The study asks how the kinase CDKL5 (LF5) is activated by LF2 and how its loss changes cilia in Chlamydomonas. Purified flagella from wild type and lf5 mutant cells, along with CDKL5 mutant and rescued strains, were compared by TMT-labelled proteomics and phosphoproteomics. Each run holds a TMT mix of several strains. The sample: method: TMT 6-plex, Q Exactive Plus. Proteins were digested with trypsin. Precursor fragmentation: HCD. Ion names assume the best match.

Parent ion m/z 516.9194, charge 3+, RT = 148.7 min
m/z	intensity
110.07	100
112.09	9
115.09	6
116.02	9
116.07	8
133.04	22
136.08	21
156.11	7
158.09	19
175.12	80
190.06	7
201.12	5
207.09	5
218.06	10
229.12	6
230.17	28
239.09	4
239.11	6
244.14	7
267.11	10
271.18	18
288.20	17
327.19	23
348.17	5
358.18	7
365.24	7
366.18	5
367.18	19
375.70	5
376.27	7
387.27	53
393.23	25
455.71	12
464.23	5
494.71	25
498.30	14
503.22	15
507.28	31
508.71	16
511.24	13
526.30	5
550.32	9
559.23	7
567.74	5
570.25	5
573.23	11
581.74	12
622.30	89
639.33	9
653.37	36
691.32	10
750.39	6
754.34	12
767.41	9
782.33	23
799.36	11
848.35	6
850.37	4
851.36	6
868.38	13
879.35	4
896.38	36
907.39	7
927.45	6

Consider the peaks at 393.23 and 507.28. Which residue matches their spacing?
That is a gap of 114.05, so it matches asparagine (N) (residue mass 114.04).

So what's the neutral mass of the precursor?
With 1.00728 as the proton mass, (m/z − 1.00728) × 3 = 1547.736 Da.

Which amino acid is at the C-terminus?
R, arginine.

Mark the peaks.
y1 (175.12); y2 (288.20); y3 (387.27); y5 (653.37); y5(2+) (327.19); y6 (767.41); y7 (927.45); y7(2+) (464.23); b1 (393.23); b2 (507.28); b3 (622.30); b4 (782.33); b5 (896.38); b7(2+) (581.74); y1-17 (158.09); y2-17 (271.18); y4-18 (498.30); y6-17 (750.39); y6-17(2+) (375.70); y7-17(2+) (455.71); y9-17(2+) (570.25); b5-17 (879.35); b6-17(2+) (508.71); b7-17(2+) (573.23); a1 (365.24); a4 (754.34); a5 (868.38); precursor-17(3+) (511.24); internal EV-28 (201.12); internal EV (229.12); internal HE-28 (239.11); internal HE (267.11); internal HEV-18 (348.17); internal HEV (366.18); H immonium (110.07); R-17 immonium (112.09); C(cam) immonium (133.04); Y immonium (136.08); tag ion (230.17)

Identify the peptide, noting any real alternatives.
(tmt)-YNDC(cam)NHEVLR
Chance of being right: 99%

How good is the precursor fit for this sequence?
Error +0.6 ppm vs. calculated m/z 516.9191.